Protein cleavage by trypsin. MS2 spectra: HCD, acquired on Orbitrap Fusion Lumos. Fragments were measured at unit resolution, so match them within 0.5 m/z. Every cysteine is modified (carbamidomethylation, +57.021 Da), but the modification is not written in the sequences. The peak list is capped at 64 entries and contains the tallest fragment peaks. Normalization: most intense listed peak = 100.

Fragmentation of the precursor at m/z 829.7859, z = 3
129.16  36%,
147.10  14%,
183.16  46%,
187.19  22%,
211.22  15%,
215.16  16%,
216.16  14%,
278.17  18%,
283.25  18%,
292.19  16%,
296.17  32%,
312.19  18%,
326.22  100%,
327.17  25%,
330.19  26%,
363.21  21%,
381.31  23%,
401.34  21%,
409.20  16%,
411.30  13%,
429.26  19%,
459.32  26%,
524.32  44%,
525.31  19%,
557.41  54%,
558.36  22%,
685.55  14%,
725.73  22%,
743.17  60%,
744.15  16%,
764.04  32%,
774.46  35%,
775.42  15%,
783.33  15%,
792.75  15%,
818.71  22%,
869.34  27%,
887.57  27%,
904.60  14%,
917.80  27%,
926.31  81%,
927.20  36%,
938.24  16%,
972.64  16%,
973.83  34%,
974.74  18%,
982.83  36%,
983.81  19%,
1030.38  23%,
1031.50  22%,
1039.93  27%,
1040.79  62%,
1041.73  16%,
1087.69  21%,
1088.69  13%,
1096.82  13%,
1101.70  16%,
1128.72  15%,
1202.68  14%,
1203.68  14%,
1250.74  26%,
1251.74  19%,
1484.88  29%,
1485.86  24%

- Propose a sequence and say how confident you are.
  {"LTDVLAYQVPGKTDVITVDNGIR": "99%"}

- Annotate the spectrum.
  459.32: y4, 774.46: y7, 887.57: y8, 1101.70: y10, 1202.68: y11, 1484.88: y14, 743.17: y14^2+, 938.24: y17^2+, 973.83: y18^2+, 1030.38: y19^2+, 215.16: b2, 330.19: b3, 429.26: b4, 904.60: b8, 312.19: b3-H2O, 411.30: b4-H2O, 524.32: b5-H2O, 187.19: a2, 525.31: b5-H2O isotope, 775.42: y7 isotope, 1203.68: y11 isotope, 1485.86: y14 isotope

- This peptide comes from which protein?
  acetyl-CoA C-acyltransferase (A0A913Y547), residues 262 to 284.

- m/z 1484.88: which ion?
  The peak at m/z 1484.88 belongs to y14, i.e. the last 14 residues (PGKTDVITVDNGIR), charge 1+.

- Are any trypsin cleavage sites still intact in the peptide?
  Uncut after K12; total 1.

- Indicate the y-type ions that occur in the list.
  y4, y7, y8, y10, y11, y14, y17, y18 and y19.